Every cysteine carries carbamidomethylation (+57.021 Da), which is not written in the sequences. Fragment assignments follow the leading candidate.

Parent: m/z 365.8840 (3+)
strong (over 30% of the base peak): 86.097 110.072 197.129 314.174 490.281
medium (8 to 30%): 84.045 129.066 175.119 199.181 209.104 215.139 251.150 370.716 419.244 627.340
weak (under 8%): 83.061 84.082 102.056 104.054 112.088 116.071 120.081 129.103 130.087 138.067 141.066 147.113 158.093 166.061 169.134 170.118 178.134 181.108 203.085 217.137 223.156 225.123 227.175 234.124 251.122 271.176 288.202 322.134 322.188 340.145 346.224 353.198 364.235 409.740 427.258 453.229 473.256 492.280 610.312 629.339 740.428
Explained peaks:
* 175.119 = y1
* 288.202 = y2
* 419.244 = y3
* 490.281 = y4
* 627.340 = y5
* 314.174 = y5^2
* 740.428 = y6
* 370.716 = y6^2
* 427.258 = y7^2
* 158.093 = y1-17
* 271.176 = y2-17
* 473.256 = y4-17
* 610.312 = y5-17
* 225.123 = b2-18
* 102.056 = a1
* 215.139 = a2
* 181.108 = HA-28 internal
* 199.181 = IL-28 internal
* 203.085 = AM internal
* 209.104 = HA internal
* 223.156 = LH-28 internal
* 227.175 = IL internal
* 251.150 = LH internal
* 322.188 = LHA internal
* 340.145 = HAM internal
* 364.235 = LLH internal
* 453.229 = LHAM internal
* 84.045 = immonium E-18
* 86.097 = immonium L/I
* 104.054 = immonium M
* 110.072 = immonium H
* 112.088 = immonium R-17
Interpretation: EILLHAMIR, probability 0.99
PTMs: none
Chemical formula: C49H86N14O12S
Theoretical neutral mass: 1094.6270 Da
Intensity explained: 79%
Bond coverage: 7 of 8
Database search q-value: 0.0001
Residues the ladder does not order: E1-I2

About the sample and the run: Protein digestion was performed with trypsin. Fragmented using HCD.